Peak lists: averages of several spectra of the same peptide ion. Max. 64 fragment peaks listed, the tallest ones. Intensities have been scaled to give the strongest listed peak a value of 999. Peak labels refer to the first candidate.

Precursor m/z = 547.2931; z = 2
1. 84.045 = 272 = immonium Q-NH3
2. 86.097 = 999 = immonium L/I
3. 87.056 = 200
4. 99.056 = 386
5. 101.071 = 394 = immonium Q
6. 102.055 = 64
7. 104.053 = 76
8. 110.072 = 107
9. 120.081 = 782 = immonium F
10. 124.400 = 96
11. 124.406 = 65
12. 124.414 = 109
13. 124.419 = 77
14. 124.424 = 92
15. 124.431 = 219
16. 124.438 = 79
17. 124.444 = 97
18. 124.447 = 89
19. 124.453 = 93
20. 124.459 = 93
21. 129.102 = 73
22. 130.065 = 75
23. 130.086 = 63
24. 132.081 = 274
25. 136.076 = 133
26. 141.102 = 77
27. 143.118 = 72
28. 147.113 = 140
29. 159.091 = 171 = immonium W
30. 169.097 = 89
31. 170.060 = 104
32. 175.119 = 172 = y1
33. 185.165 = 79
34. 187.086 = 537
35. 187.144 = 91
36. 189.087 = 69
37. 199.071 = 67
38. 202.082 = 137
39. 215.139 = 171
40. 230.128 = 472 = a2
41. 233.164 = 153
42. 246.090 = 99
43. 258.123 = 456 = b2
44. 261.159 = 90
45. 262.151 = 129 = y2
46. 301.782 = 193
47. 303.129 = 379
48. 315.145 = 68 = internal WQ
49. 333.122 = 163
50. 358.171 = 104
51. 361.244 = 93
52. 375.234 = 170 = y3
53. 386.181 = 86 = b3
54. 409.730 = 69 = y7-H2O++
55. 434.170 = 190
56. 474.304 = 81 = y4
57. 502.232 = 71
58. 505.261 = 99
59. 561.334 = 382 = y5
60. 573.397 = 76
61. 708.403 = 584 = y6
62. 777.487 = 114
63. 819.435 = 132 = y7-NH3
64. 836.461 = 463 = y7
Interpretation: AWQFSVLSR 0.99
Chemical formula: C51H76N14O13
Monoisotopic mass: 1092.5716 Da
Explained intensity: 49%
From protein: Enterobactin synthase component F (entF, P11454)
Protein positions: 1078-1086
Species: Escherichia coli

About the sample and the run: The biological source of the sample is Escherichia coli. Fragmented using HCD.